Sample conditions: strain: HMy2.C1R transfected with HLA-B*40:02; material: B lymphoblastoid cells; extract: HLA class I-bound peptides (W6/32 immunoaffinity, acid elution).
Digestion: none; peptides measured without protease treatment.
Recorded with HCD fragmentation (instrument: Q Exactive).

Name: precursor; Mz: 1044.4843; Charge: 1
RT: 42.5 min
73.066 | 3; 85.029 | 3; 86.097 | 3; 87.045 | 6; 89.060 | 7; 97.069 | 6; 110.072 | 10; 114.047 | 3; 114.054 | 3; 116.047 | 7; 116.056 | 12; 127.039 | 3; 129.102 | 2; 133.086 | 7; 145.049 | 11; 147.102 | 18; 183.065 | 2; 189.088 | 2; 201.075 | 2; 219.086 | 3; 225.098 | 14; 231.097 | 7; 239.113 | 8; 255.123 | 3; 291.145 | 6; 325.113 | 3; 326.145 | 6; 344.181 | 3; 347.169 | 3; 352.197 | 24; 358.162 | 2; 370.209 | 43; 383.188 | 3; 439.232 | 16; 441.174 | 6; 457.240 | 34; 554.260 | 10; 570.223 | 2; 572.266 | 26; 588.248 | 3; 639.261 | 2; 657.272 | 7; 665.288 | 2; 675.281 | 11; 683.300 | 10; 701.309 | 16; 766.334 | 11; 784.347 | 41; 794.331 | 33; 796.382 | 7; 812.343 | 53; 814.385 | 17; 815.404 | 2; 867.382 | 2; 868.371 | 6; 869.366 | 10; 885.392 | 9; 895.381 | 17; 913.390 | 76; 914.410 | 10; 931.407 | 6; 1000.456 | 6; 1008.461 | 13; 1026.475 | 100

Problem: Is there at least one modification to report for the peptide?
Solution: Modifications to report: none.

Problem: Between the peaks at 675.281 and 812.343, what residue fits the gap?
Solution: Gap of 137.062 observed, consistent with residue mass 137.059 for histidine (H).

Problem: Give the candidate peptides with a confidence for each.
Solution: TEIEDSHTL
Certainty: very high

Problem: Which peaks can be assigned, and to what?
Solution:
m/z 1026.48: precursor-18
m/z 913.39: b8
m/z 812.34: b7
m/z 370.21: y3
m/z 784.35: a7
m/z 457.24: y4
m/z 794.33: b7-18
m/z 572.27: y5
m/z 352.20: y3-18
m/z 814.39: y7
m/z 895.38: b8-18
m/z 701.31: y6
m/z 439.23: y4-18
m/z 225.10: SH internal
m/z 675.28: b6
m/z 110.07: immonium H
m/z 683.30: y6-18
m/z 554.26: y5-18
m/z 885.39: a8
m/z 239.11: HT internal
m/z 231.10: b2
m/z 657.27: b6-18
m/z 796.38: y7-18
m/z 441.17: DSHT internal
m/z 326.15: SHT internal
m/z 344.18: b3
m/z 86.10: immonium L/I
m/z 588.25: b5
m/z 358.16: IED internal

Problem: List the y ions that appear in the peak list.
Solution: y3, y4, y5, y6 and y7.

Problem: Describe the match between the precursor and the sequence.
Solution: Theoretical m/z 1044.4844; mass error -0.1 ppm.

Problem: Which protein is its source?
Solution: FAST kinase domain-containing protein 4 (TBRG4, Q969Z0), residues 216 to 224.